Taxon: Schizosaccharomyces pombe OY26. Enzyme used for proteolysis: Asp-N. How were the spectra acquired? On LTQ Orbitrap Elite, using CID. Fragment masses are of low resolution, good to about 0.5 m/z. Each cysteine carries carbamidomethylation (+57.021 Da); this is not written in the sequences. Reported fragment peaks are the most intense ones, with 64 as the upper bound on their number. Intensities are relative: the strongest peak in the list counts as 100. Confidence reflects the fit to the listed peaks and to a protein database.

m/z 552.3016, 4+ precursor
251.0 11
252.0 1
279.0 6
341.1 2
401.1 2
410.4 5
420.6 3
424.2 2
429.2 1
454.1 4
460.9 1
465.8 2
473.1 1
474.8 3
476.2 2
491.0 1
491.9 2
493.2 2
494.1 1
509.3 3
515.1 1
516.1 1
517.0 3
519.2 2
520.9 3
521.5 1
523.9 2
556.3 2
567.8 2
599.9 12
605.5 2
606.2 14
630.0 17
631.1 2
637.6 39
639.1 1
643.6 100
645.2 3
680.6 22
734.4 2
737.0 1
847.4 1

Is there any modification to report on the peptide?
No modification to report.

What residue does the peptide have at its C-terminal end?
The residue is lysine (K).

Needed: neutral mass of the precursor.
2205.177 Da. Working: subtract the proton mass 1.00728 from the m/z, then multiply by 4.

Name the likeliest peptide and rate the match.
DYIDRALTFAANLQKELPK
Certainty: very high

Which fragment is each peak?
a(2)	251.0
b(2)	279.0
y(11) 3+	420.6
b(7) 2+	424.2
y(12) 3+	454.1
b(8) 2+	474.8
y(9) 2+	520.9
y(10) 2+	556.3
y(16)-H2O 3+	599.9
y(16) 3+	606.2
y(11) 2+	630.0
y(17)-H2O 3+	637.6
y(17) 3+	643.6
b(5)-H2O	645.2
y(12) 2+	680.6

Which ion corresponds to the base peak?
The annotation at m/z 643.6 is y(17) 3+, which stands for the last 17 residues (IDRALTFAANLQKELPK), charge 3+.

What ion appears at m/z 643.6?
The m/z 643.6 peak is y(17) 3+, meaning the last 17 residues (IDRALTFAANLQKELPK), charge 3+.